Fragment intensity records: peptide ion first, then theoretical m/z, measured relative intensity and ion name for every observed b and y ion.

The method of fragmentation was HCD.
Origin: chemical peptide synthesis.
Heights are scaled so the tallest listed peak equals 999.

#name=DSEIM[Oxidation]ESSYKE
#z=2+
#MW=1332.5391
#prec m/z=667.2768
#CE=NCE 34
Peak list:
[148.06:221] <y1>
[203.07:531] <b2>
[276.16:999] <y2>
[332.11:907] <b3>
[439.22:268] <y3>
[445.18:255] <y7²⁺>
[445.19:255] <b4>
[501.73:116] <y8²⁺>
[526.25:291] <y4>
[592.23:70] <b5>
[613.28:466] <y5>
[721.27:30] <b6>
[742.33:474] <y6>
[889.36:766] <y7>
[1002.44:287] <y8>
[1131.49:83] <y9>
END

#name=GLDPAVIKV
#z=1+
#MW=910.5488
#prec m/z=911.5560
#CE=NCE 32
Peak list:
[171.11:24] <b2>
[246.18:248] <y2>
[286.14:84] <b3>
[359.27:217] <y3>
[383.19:229] <b4>
[454.23:378] <b5>
[458.33:87] <y4>
[529.37:17] <y5>
[553.30:999] <b6>
[626.42:679] <y6>
[666.38:379] <b7>
[741.45:20] <y7>
[794.48:7] <b8>
END

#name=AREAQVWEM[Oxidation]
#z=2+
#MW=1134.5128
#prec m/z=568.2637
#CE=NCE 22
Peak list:
[166.05:645] <y1>
[228.15:27] <b2>
[295.10:512] <y2>
[328.18:10] <b6²⁺>
[357.19:15] <b3>
[421.22:84] <b7²⁺>
[428.23:62] <b4>
[481.18:570] <y3>
[485.74:127] <b8²⁺>
[556.28:286] <b5>
[580.24:146] <y4>
[655.35:999] <b6>
[708.30:23] <y5>
[841.43:996] <b7>
[908.38:17] <y7>
[970.47:847] <b8>
END

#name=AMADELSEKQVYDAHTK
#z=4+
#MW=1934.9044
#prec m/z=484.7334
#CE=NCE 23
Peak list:
[147.11:7] <y1>
[203.08:223] <b2>
[228.63:31] <y4²⁺>
[248.16:30] <y2>
[274.12:20] <b3>
[286.15:5] <y5²⁺>
[363.86:5] <y9³⁺>
[367.68:71] <y6²⁺>
[385.22:23] <y3>
[417.21:20] <y7²⁺>
[435.89:8] <y11³⁺>
[456.26:50] <y4>
[473.58:19] <y12³⁺>
[481.24:9] <y8²⁺>
[516.59:64] <y13³⁺>
[518.19:9] <b5>
[545.29:43] <y9²⁺>
[552.26:40] <b10²⁺>
[554.94:139] <y14³⁺>
[571.28:157] <y5>
[578.62:999] <y15³⁺>
[609.81:47] <y10²⁺>
[622.30:159] <y16³⁺>
[653.33:412] <y11²⁺>
[709.87:245] <y12²⁺>
[734.35:252] <y6>
[774.39:244] <y13²⁺>
[831.90:190] <y14²⁺>
[833.42:49] <y7>
[867.42:68] <y15²⁺>
[961.47:23] <y8>
END

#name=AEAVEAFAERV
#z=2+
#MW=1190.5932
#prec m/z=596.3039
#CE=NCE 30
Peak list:
[118.09:21] <y1>
[201.09:712] <b2>
[272.12:790] <b3>
[274.19:81] <y2>
[311.17:13] <y5²⁺>
[371.19:153] <b4>
[403.23:71] <y3>
[460.75:12] <y8²⁺>
[474.27:201] <y4>
[500.24:47] <b5>
[571.27:28] <b6>
[621.34:406] <y5>
[692.37:553] <y6>
[718.34:10] <b7>
[821.42:999] <y7>
[920.48:276] <y8>
[991.52:354] <y9>
[1074.52:7] <b10>
[1120.56:8] <y10>
END

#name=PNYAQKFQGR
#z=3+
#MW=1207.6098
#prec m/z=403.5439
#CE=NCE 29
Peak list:
[175.12:296] <y1>
[212.10:775] <b2>
[232.14:175] <y2>
[360.20:380] <y3>
[375.17:246] <b3>
[417.73:368] <y7²⁺>
[446.20:87] <b4>
[499.26:829] <y8²⁺>
[507.27:670] <y4>
[556.29:999] <y9²⁺>
[635.36:226] <y5>
[763.42:111] <y6>
[834.46:208] <y7>
END

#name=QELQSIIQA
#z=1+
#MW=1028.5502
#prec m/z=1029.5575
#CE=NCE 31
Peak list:
[218.11:189] <y2>
[258.11:609] <b2>
[331.20:118] <y3>
[371.19:999] <b3>
[499.25:424] <b4>
[586.28:565] <b5>
[699.37:224] <b6>
[812.45:124] <b7>
END

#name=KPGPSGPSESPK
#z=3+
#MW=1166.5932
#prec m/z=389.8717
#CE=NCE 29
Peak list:
[147.11:103] <y1>
[190.62:4] <b4²⁺>
[226.15:307] <b2>
[234.13:7] <b5²⁺>
[244.17:514] <y2>
[262.64:8] <b6²⁺>
[283.18:270] <b3>
[311.17:33] <b7²⁺>
[322.67:818] <y6²⁺>
[331.20:321] <y3>
[351.18:50] <y7²⁺>
[354.69:4] <b8²⁺>
[380.23:33] <b4>
[443.22:47] <y9²⁺>
[460.24:176] <y4>
[462.72:22] <b10²⁺>
[467.26:125] <b5>
[511.25:72] <b11²⁺>
[520.26:19] <y11²⁺>
[524.28:877] <b6>
[547.27:999] <y5>
[644.33:317] <y6>
[701.35:102] <y7>
[708.37:26] <b8>
[788.38:52] <y8>
[837.41:7] <b9>
[885.43:6] <y9>
[924.44:27] <b10>
END

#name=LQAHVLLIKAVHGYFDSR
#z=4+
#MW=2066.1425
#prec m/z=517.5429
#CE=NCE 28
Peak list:
[175.12:159] <y1>
[242.15:250] <b2>
[262.15:575] <y2>
[313.19:66] <b3>
[377.18:99] <y3>
[388.24:81] <b7²⁺>
[441.20:122] <y7²⁺>
[441.95:74] <b12³⁺>
[450.25:74] <b4>
[460.95:65] <b13³⁺>
[524.25:204] <y4>
[549.31:60] <b5>
[564.33:112] <b15³⁺>
[585.66:223] <y15³⁺>
[590.30:335] <y10²⁺>
[602.67:318] <b16³⁺>
[609.34:999] <y16³⁺>
[646.84:261] <y11²⁺>
[652.03:221] <y17³⁺>
[662.40:150] <b6>
[687.31:64] <y5>
[703.38:194] <y12²⁺>
[744.33:149] <y6>
[759.92:241] <y13²⁺>
[775.48:159] <b7>
[809.46:219] <y14²⁺>
[881.39:75] <y7>
[980.46:81] <y8>
END

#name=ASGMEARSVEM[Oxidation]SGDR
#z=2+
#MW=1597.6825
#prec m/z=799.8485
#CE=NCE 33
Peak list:
[159.08:62] <b2>
[175.12:999] <y1>
[216.10:90] <b3>
[347.17:79] <y3>
[434.20:139] <y4>
[562.26:240] <y10²⁺>
[581.23:91] <y5>
[703.32:85] <b7>
[710.28:56] <y6>
[790.35:73] <b8>
[809.35:58] <y7>
[889.42:80] <b9>
[896.38:133] <y8>
[1018.46:410] <b10>
[1424.58:279] <b14>
END